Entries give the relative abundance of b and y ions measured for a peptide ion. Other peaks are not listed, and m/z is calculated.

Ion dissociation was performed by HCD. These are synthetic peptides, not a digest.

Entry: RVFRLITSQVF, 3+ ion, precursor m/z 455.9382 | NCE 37
166.086	100	y1
256.177	3	b2
265.155	5	y2
280.177	7	b4(2+)
336.719	5	b5(2+)
393.261	3	b6(2+)
443.785	10	b7(2+)
487.301	48	b8(2+)
551.330	67	b9(2+)
973.594	3	b8
1101.653	5	b9

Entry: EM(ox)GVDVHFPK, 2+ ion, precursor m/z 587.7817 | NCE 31
147.113	17	y1
244.166	100	y2
277.085	17	b2
334.107	5	b3
371.698	5	y6(2+)
391.234	54	y3
421.232	6	y7(2+)
433.175	3	b4
449.743	17	y8(2+)
523.260	15	y9(2+)
528.293	27	y4
548.202	3	b5
627.361	33	y5
647.271	2	b6
742.388	78	y6
784.329	11	b7
841.457	9	y7
898.478	98	y8
931.398	13	b8

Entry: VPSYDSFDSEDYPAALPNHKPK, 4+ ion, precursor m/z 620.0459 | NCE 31
147.113	2	y1
197.128	3	b2
244.166	21	y2
284.160	2	b3
358.214	14	y10(3+)
360.711	8	y6(2+)
372.261	5	y3
417.253	3	y7(2+)
452.772	6	y8(2+)
488.290	12	y9(2+)
509.319	3	y4
536.817	100	y10(2+)
562.251	11	b5
618.348	19	y11(2+)
623.362	2	y5
649.283	20	b6
675.862	21	y12(2+)
720.415	47	y6
740.383	6	y13(2+)
783.899	8	y14(2+)
796.351	6	b7
833.499	10	y7
841.413	4	y15(2+)
904.536	10	y8
911.378	24	b8
975.573	8	y9
998.410	3	b9
1072.626	16	y10
1127.453	2	b10
1242.480	17	b11

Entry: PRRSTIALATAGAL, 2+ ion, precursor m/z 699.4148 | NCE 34
132.102	19	y1
203.139	17	y2
254.161	6	b2
260.160	9	y3
331.198	5	y4
391.735	13	b7(2+)
410.262	6	b3
432.245	4	y5
448.277	23	b8(2+)
483.796	30	b9(2+)
503.282	3	y6
534.320	42	b10(2+)
569.838	31	b11(2+)
598.342	100	b5
633.867	44	b13(2+)
650.888	4	y13(2+)
782.463	5	b7
895.547	6	b8
966.584	6	b9
1144.668	5	y12
1195.691	4	b12

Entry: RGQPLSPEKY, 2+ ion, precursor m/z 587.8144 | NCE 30
182.081	18	y1
310.176	39	y2
320.182	5	b6(2+)
342.188	16	b3
536.271	22	y4
552.325	28	b5
623.304	7	y5
639.357	88	b6
833.440	5	y7
865.453	100	b8
993.548	7	b9

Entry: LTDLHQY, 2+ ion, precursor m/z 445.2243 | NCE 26
182.081	17	y1
215.139	61	b2
310.140	12	y2
330.166	6	b3
354.687	4	b6(2+)
388.682	8	y6(2+)
447.199	32	y3
560.283	45	y4
580.309	4	b5
675.310	100	y5
708.367	3	b6
776.357	87	y6

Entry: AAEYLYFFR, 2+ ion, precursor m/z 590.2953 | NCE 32
143.081	49	b2
175.119	18	y1
272.124	34	b3
322.187	11	y2
435.187	8	b4
469.256	41	y3
632.319	100	y4
745.403	72	y5
908.466	92	y6
1037.509	45	y7
1108.546	6	y8

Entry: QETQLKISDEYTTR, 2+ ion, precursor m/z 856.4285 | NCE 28
175.119	6	y1
258.108	13	b2
276.167	4	y2
359.156	13	b3
377.214	6	y3
487.215	14	b4
540.278	13	y4
556.783	6	y9(2+)
600.299	16	b5
613.325	6	y10(2+)
669.320	44	y5
677.354	5	y11(2+)
727.878	66	y12(2+)
784.347	14	y6
792.399	11	y13(2+)
841.478	18	b7
871.379	100	y7
984.463	100	y8
1043.537	12	b9
1112.558	75	y9
1172.579	3	b10
1225.642	35	y10
1353.701	10	y11
1454.749	13	y12

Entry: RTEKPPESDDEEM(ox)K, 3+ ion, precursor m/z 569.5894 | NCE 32
147.113	29	y1
258.156	4	b2
294.148	46	y2
306.677	62	b5(2+)
355.203	17	b6(2+)
387.199	25	b3
419.725	50	b7(2+)
423.191	8	y3
463.241	17	b8(2+)
515.294	96	b4
520.754	25	b9(2+)
552.233	12	y4
578.267	71	b10(2+)
596.737	42	y10(2+)
612.346	8	b5
642.789	50	b11(2+)
667.260	12	y5
707.310	100	b12(2+)
780.828	17	b13(2+)
782.287	4	y6
869.319	25	y7
998.362	8	y8
1095.415	17	y9

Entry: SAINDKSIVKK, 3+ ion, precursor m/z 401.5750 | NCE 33
147.113	100	y1
159.076	65	b2
272.160	5	b3
275.208	57	y2
351.747	11	y6(2+)
374.276	32	y3
409.261	16	y7(2+)
466.282	95	y8(2+)
487.360	14	y4
522.824	59	y9(2+)
558.343	11	y10(2+)
574.392	49	y5
702.487	32	y6
716.357	5	b7
817.514	41	y7
931.557	65	y8

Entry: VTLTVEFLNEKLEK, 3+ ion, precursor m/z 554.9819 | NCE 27
147.113	5	y1
201.123	32	b2
276.155	3	y2
389.239	3	y3
415.255	3	b4
437.256	1	y7(2+)
510.790	5	y8(2+)
517.334	3	y4
575.311	12	y9(2+)
624.845	28	y10(2+)
646.377	2	y5
675.369	59	y11(2+)
731.911	100	y12(2+)
760.420	10	y6
782.435	51	y13(2+)
873.504	7	y7
1020.572	10	y8
1149.615	10	y9
1248.683	3	y10
1349.731	2	y11

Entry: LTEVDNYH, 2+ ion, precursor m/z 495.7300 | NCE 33
156.077	100	y1
215.139	27	b2
319.140	33	y2
324.143	1	y5(2+)
344.182	3	b3
433.183	19	y3
439.188	1	y7(2+)
548.210	39	y4
647.278	40	y5
776.321	29	y6
877.369	22	y7

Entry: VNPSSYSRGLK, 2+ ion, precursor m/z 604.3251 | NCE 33
147.113	8	y1
214.119	23	b2
317.218	2	y3
405.727	3	y7(2+)
449.243	6	y8(2+)
473.319	2	y4
497.769	100	y9(2+)
554.791	13	y10(2+)
560.352	6	y5
723.415	11	y6
810.447	36	y7
897.479	48	y8
994.532	91	y9
1061.537	2	b10
1108.575	2	y10

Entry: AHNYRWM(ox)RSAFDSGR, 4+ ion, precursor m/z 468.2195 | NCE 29
175.119	4	y1
209.103	50	b2
232.140	4	y2
319.172	27	y3
321.659	2	b5(2+)
323.146	4	b3
434.199	14	y4
448.223	7	y8(2+)
462.223	4	y11(3+)
516.577	14	y12(3+)
517.902	4	b12(3+)
554.592	100	y13(3+)
581.268	5	y5
600.278	20	y14(3+)
614.780	2	y10(2+)